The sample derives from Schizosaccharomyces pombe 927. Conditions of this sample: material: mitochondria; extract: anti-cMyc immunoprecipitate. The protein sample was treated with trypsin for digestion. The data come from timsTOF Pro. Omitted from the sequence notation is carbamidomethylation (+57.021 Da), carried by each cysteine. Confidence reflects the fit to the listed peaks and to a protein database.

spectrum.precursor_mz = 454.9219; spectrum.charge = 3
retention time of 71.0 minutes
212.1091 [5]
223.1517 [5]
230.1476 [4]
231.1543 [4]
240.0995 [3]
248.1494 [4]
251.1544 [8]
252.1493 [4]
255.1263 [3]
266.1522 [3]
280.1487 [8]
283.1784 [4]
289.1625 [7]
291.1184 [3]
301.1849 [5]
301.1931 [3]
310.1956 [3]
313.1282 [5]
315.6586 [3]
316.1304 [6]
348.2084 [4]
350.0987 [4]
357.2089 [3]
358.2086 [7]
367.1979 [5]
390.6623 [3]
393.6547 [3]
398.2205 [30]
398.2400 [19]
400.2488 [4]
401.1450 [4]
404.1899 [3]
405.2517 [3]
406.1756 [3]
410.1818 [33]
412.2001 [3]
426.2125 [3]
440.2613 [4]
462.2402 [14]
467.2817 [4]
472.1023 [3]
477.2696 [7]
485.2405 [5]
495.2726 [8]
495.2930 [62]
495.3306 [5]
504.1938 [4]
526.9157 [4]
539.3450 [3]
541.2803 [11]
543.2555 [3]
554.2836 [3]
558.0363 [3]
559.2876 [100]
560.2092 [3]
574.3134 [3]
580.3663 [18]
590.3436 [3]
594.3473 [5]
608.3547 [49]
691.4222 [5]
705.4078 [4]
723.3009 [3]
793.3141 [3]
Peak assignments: 462.2402: y4, 559.2876: y5 +P, 280.1487: y5 2+, 251.1544: b2 +LH, 398.2205: b3 +F, 495.2726: b4 +P, 608.3547: b5 +I, 705.4078: b6 +P, 301.1849: y3-CH4SO, 398.2400: y4-CH4SO, 495.2930: y5-CH4SO, 248.1494: y5-CH4SO 2+, 477.2696: b4-H2O, 590.3436: b5-H2O, 223.1517: a2, 266.1522: int(PPA), 316.1304: int(PAM(+15.99))
Best candidate: LHFPIPVPPAM(+15.99)K, 99%
Elemental formula: C66H103N15O14S
Backbone bonds with an ion: 7 of 11
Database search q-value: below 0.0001
Protein match: Probable electron transfer flavoprotein-ubiquinone oxidoreductase, mitochondrial (SPAC20G8.04c, P87111)
Location: 176-187
Organism: Schizosaccharomyces pombe
Neutral mass: 1361.744 Da
Order not shown by the fragments: L1-H2, P9-K12